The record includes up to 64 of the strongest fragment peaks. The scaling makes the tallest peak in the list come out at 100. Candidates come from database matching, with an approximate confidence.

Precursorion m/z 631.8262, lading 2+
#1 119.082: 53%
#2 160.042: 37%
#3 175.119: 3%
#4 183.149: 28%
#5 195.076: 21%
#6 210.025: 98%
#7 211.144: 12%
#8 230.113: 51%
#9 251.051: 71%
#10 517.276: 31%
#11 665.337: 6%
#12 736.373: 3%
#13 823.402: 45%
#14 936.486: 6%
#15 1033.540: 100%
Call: TQPLSAYQAQR
Chance of being right: 99%
Modifications: none
Formula: C54H87N17O18
Calculated mass: 1261.6415 Da
Intensity explained: 51%
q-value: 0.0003
Protein's organism: Pseudomonas putida
Stretches of unproven order: T1-Q2, Y7-Q10
Explained peaks:
#1 119.082: 53% [?]
#2 160.042: 37% [?]
#3 175.119: 3% [y1]
#4 183.149: 28% [internal-PL-CO]
#5 195.076: 21% [?]
#6 210.025: 98% [?]
#7 211.144: 12% [internal-PL]
#8 230.113: 51% [b2]
#9 251.051: 71% [?]
#10 517.276: 31% [y9^2]
#11 665.337: 6% [y5]
#12 736.373: 3% [y6]
#13 823.402: 45% [y7]
#14 936.486: 6% [y8]
#15 1033.540: 100% [y9]

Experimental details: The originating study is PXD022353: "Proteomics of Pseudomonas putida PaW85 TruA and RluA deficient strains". Sample origin: Pseudomonas putida KT2440. Recorded for this sample: strain: PaW85 (KT2440 isogenic); material: whole cells; genotype: rluA deletion; medium: M9 glucose + casamino acids; time: mid-log phase. The digest was prepared with trypsin. Acquisition instrument: LTQ Orbitrap XL.